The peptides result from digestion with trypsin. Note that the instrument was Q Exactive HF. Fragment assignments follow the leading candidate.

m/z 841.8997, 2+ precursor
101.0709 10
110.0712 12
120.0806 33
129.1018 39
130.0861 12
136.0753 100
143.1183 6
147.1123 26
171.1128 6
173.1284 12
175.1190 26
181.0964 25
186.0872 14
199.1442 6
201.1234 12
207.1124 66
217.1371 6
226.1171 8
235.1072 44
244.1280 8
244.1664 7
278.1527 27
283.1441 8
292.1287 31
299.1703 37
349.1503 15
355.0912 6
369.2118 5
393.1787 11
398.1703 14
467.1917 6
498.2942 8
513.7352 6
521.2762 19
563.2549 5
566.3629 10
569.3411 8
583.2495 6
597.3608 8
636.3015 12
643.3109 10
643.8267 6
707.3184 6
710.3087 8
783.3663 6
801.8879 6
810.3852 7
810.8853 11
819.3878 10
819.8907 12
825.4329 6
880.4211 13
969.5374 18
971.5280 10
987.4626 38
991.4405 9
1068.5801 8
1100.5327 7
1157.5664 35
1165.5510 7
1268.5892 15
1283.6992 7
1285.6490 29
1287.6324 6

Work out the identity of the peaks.
- 101.0709: imm(Q)
- 120.0806: imm(F)
- 129.1018: y1-18
- 130.0861: y1-17
- 136.0753: imm(Y)
- 143.1183: internal GL-28
- 147.1123: y1
- 171.1128: internal GL
- 186.0872: internal QG
- 207.1124: a2
- 235.1072: b2
- 244.1280: internal DK
- 278.1527: y2
- 292.1287: internal YQ
- 299.1703: internal QGL
- 349.1503: internal YQG
- 393.1787: y3
- 398.1703: b3
- 467.1917: internal FGFD
- 521.2762: y4
- 583.2495: b5
- 636.3015: y5
- 643.3109: y11^2
- 783.3663: y6
- 987.4626: y8
- 1100.5327: y9
- 1157.5664: y10
- 1268.5892: y11-17

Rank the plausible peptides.
#1 SFYQGLFGFDKDMK	almost certain, 99%

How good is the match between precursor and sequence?
The mass error is +2.3 ppm, as the calculated m/z is 841.8978.